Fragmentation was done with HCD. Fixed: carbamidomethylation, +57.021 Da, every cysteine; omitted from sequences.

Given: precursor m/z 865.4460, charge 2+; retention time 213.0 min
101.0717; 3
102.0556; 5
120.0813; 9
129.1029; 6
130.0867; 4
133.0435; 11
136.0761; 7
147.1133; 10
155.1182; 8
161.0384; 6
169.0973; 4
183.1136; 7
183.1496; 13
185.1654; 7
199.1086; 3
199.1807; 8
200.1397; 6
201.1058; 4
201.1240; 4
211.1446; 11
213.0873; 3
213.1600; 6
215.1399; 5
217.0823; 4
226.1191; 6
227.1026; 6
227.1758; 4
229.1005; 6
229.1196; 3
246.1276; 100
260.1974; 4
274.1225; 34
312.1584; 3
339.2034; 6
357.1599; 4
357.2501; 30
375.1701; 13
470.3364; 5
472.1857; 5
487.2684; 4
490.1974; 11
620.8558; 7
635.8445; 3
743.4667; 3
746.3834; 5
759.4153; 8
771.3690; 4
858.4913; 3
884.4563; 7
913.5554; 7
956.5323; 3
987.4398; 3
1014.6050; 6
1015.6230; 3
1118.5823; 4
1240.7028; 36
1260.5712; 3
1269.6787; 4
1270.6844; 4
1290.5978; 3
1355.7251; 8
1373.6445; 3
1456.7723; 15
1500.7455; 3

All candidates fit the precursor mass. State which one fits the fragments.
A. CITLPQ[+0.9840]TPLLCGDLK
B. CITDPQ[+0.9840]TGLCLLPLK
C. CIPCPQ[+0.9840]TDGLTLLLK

Answer B: CITDPQ[+0.9840]TGLCLLPLK. A count of matched b and y ions gives 6 for A, 16 for B and 4 for C.

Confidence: firm
Interpreted peaks: 246.1276 [a(2)]; 1240.7028 [y(11)]; 274.1225 [b(2)]; 357.2501 [y(3)]; 1456.7723 [y(13)]; 375.1701 [b(3)]; 183.1496 [internal-LP-CO]; 490.1974 [b(4)]; 211.1446 [internal-LP]; 133.0435 [a(1)]; 147.1133 [y(1)]; 1355.7251 [y(12)]; 199.1807 [internal-LL-CO]; 620.8558 [y(11)^2+]; 913.5554 [y(8)]; 129.1029 [y(1)-H2O]; 1014.6050 [y(9)]; 227.1026 [internal-PQ[+0.9840]]; 472.1857 [b(4)-H2O]; 470.3364 [y(4)]; 215.1399 [internal-IT]; 357.1599 [b(3)-H2O]; 130.0867 [y(1)-NH3]; 260.1974 [y(2)]; 227.1758 [internal-LL]; 217.0823 [internal-TD]; 1260.5712 [b(11)]; 213.0873 [internal-DP]; 987.4398 [b(9)]; 1373.6445 [b(12)]; 199.1086 [internal-PQ[+0.9840]-CO]